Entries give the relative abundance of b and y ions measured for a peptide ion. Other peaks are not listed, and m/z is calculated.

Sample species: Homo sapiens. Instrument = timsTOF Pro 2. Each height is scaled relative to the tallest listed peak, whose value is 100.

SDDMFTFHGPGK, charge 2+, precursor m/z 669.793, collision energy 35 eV
301.187; 50 <y3+>
318.093; 100 <b3+>
358.208; 72 <y4+>
449.134; 33 <b4+>
495.267; 65 <y5+>
596.202; 35 <b5+>
642.336; 34 <y6+>
697.250; 19 <b6+>
743.383; 64 <y7+>
844.318; 37 <b7+>
890.452; 71 <y8+>
981.377; 42 <b8+>
1021.492; 30 <y9+>
1136.519; 46 <y10+>
1251.546; 26 <y11+>

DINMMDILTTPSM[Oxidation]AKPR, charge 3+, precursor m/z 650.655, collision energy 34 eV
272.172; 50 <y2+>
343.161; 38 <b3+>
400.267; 39 <y3+>
452.239; 41 <y8++>
474.202; 37 <b4+>
559.305; 78 <y10++>
605.242; 4 <b5+>
673.361; 66 <y12++>
705.371; 35 <y6+>
738.881; 56 <y13++>
802.424; 78 <y7+>
804.401; 44 <y14++>
861.423; 49 <y15++>
903.472; 50 <y8+>
1004.519; 100 <y9+>
1117.603; 16 <y10+>
1345.714; 30 <y12+>

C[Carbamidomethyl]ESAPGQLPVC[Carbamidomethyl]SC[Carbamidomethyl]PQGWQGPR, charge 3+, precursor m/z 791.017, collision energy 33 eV
272.172; 50 <y2+>
290.081; 42 <b2+>
329.193; 21 <y3+>
377.113; 35 <b3+>
448.150; 42 <b4+>
457.252; 40 <y4+>
463.236; 34 <y8++>
543.251; 45 <y9++>
545.202; 25 <b5+>
602.224; 29 <b6+>
643.331; 23 <y5+>
666.782; 45 <y11++>
700.353; 52 <y6+>
730.282; 71 <b7+>
764.843; 100 <y13++>
821.385; 28 <y14++>
843.367; 54 <b8+>
913.925; 30 <y16++>
925.464; 81 <y8+>
940.419; 19 <b9+>
962.451; 57 <y17++>
1039.488; 16 <b10+>
1041.486; 34 <y19++>
1085.495; 20 <y9+>
1172.527; 17 <y10+>
1286.550; 10 <b12+>
1332.557; 36 <y11+>
1446.581; 34 <b13+>
1528.678; 27 <y13+>

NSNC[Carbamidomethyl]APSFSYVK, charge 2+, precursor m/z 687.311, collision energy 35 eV
316.125; 80 <b3+>
409.245; 9 <y3+>
476.156; 65 <b4+>
496.277; 40 <y4+>
547.193; 41 <b5+>
643.345; 44 <y5+>
644.246; 18 <b6+>
730.377; 60 <y6+>
731.278; 28 <b7+>
827.430; 100 <y7+>
878.346; 47 <b8+>
898.467; 71 <y8+>
1058.498; 20 <y9+>
1259.573; 17 <y11+>

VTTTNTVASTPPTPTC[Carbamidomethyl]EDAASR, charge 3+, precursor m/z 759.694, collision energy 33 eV
503.717; 68 <y9++>
519.252; 43 <y5+>
602.767; 69 <y11++>
618.309; 98 <b6+>
651.293; 100 <y12++>
701.817; 77 <y13++>
717.378; 23 <b7+>
745.333; 70 <y14++>
780.852; 54 <y15++>
1006.426; 51 <y9+>
1204.526; 5 <y11+>
1301.579; 49 <y12+>

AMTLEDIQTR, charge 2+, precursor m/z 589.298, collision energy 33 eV
203.085; 17 <b2+>
276.167; 4 <y2+>
304.133; 26 <b3+>
404.225; 24 <y3+>
417.217; 10 <b4+>
517.309; 35 <y4+>
546.259; 8 <b5+>
632.336; 100 <y5+>
661.286; 11 <b6+>
761.379; 51 <y6+>
874.463; 35 <y7+>
975.511; 31 <y8+>
1106.551; 9 <y9+>

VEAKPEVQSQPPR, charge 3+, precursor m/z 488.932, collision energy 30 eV
272.172; 32 <y2+>
369.224; 61 <y3+>
377.211; 77 <b7++>
497.283; 58 <y4+>
519.272; 80 <y9++>
525.303; 30 <b5+>
583.320; 59 <y10++>
584.315; 100 <y5+>
654.346; 33 <b6+>
683.360; 43 <y12++>
712.374; 46 <y6+>
753.414; 44 <b7+>
811.442; 45 <y7+>
940.485; 16 <y8+>
1037.537; 34 <y9+>

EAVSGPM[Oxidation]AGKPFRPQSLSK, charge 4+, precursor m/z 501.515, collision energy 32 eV
347.229; 88 <y3+>
387.187; 57 <b4+>
408.240; 76 <y7++>
444.209; 92 <b5+>
530.301; 100 <y9++>
541.262; 81 <b6+>
594.348; 83 <y10++>
622.859; 98 <y11++>
658.378; 86 <y12++>
659.372; 6 <y6+>
731.895; 77 <y13++>
962.542; 71 <y8+>
1059.595; 79 <y9+>
1187.690; 59 <y10+>

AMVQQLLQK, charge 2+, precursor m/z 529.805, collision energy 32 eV
302.153; 75 <b3+>
388.255; 59 <y3+>
430.212; 21 <b4+>
501.340; 45 <y4+>
558.270; 30 <b5+>
629.398; 68 <y5+>
671.354; 41 <b6+>
757.457; 100 <y6+>
856.525; 86 <y7+>
987.566; 36 <y8+>